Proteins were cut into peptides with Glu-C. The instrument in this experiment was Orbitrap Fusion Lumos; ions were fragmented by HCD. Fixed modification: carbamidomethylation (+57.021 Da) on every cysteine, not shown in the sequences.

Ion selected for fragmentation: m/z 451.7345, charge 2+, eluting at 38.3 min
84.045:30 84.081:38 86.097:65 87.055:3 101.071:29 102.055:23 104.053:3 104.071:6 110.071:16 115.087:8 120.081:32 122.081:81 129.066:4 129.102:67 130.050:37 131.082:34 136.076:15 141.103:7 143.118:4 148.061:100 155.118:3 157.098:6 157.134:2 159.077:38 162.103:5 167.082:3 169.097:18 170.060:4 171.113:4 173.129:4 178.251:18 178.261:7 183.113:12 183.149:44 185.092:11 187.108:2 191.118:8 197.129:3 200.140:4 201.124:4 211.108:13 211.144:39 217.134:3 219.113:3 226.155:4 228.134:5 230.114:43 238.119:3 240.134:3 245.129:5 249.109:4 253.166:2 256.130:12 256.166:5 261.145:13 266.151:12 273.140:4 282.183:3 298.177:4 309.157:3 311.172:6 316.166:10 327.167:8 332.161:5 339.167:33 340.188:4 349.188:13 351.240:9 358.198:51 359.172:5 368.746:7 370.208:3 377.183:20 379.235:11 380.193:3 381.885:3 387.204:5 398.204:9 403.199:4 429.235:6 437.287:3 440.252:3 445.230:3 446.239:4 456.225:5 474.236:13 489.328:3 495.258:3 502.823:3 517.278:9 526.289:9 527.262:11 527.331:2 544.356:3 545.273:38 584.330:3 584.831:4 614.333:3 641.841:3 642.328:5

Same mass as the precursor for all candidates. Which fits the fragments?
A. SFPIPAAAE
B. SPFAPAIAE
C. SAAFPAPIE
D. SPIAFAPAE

Best fit: C
The number of matched b and y ions is 2 for A, 4 for B, 11 for C and 3 for D.

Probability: 99%
Fragment matches: {"148.061": "y1", "261.145": "y2", "358.198": "y3", "429.235": "y4", "526.289": "y5", "159.077": "b2", "230.114": "b3", "377.183": "b4", "474.236": "b5", "545.273": "b6", "642.328": "b7", "130.050": "y1-H2O", "340.188": "y3-H2O", "359.172": "b4-H2O", "456.225": "b5-H2O", "527.262": "b6-H2O", "131.082": "a2", "349.188": "a4", "446.239": "a5", "517.278": "a6", "614.333": "a7", "266.151": "int PAP", "282.183": "int API", "316.166": "int AFP", "379.235": "int PAPI", "387.204": "int AAFP", "84.045": "Imm-E-H2O", "86.097": "Imm-L/I", "102.055": "Imm-E", "120.081": "Imm-F"}